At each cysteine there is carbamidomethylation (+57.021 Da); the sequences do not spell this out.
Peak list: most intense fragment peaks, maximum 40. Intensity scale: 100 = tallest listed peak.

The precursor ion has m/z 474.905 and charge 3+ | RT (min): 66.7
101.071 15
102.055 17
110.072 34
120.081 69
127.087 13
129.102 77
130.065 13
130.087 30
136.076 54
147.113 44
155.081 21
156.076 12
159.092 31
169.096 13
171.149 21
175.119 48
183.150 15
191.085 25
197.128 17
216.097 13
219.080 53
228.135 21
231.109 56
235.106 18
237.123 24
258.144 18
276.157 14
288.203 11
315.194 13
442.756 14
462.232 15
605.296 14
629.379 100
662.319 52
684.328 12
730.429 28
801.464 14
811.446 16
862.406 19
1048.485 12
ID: VNERGEYIWEK
Confidence in the match: 99%
Formula: C64H95N17O20
Monoisotopic mass: 1421.6939 Da
Cleavages seen: 5 of 10
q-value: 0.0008
From protein: von Willebrand factor (Vwf, Q8CIZ8)
Residues: 2678-2688
Taxon: Mus musculus
Measured neutral mass: 1421.693 Da
Residues the ladder does not order: E3-I8
Assigned peaks: 129.102 (y1-H2O) | 136.076 (imm. Y) | 662.319 (y10++) | 147.113 (y1) | 159.092 (imm. W) | 130.087 (y1-NH3) | 258.144 (y2-H2O) | 102.055 (imm. E) | 462.232 (y3) | 605.296 (y9++) | 276.157 (y2)

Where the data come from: The material is from Mus musculus. Sample conditions: genotype: wild type; material: lung; extract: integral membrane fraction (carbonate-extracted); time: adult. The protease used was trypsin.